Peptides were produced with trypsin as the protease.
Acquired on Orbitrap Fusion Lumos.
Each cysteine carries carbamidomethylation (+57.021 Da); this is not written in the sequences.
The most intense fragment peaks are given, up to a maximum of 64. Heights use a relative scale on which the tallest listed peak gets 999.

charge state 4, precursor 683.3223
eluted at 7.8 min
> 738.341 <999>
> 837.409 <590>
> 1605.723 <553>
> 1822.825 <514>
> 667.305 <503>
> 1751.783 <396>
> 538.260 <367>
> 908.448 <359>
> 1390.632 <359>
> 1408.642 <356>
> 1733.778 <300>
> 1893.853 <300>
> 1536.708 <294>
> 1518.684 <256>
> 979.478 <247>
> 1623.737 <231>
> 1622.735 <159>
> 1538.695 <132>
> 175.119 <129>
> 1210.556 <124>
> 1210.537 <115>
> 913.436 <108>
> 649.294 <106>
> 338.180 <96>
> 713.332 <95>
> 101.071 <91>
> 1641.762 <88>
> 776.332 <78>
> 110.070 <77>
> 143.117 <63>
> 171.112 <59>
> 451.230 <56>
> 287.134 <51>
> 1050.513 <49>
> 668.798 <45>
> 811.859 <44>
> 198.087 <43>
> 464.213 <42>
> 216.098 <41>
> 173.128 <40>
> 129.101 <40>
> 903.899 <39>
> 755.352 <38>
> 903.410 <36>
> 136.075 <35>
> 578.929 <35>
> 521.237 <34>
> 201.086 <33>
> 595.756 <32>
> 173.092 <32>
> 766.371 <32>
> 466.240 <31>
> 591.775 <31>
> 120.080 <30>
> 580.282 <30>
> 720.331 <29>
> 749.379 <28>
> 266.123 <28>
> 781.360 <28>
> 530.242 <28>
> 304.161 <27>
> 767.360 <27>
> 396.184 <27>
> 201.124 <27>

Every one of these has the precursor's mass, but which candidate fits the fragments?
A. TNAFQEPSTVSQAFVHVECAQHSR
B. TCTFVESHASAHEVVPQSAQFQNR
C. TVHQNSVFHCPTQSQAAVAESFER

Final answer: C, TVHQNSVFHCPTQSQAAVAESFER.

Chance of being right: 99%
Fragment annotation: immonium Q (101.071), immonium H (110.070), immonium F (120.080), internal-AV-28 (143.117), internal-AV (171.112), internal-AE-28 (173.092), a2 (173.128), y1 (175.119), internal-QS-18 (198.087), internal-AE (201.086), b2 (201.124), internal-QS (216.098), internal-HQ (266.123), y2-17 (287.134), y2 (304.161), b3 (338.180), y3 (451.230), b4 (466.240), y4-17 (521.237), y4 (538.260), b5 (580.282), b6-18 (649.294), b6 (667.305), y6-18 (720.331), y6 (738.341), b7 (766.371), y7 (837.409), b16-17^2 (903.410), y8 (908.448), b8 (913.436), y9 (979.478), b9 (1050.513), b10 (1210.537), b12-18 (1390.632), b12 (1408.642), b13-18 (1518.684), b13 (1536.708), b14-18 (1605.723), b14 (1623.737), b15-18 (1733.778), b15 (1751.783), b16 (1822.825), b17 (1893.853)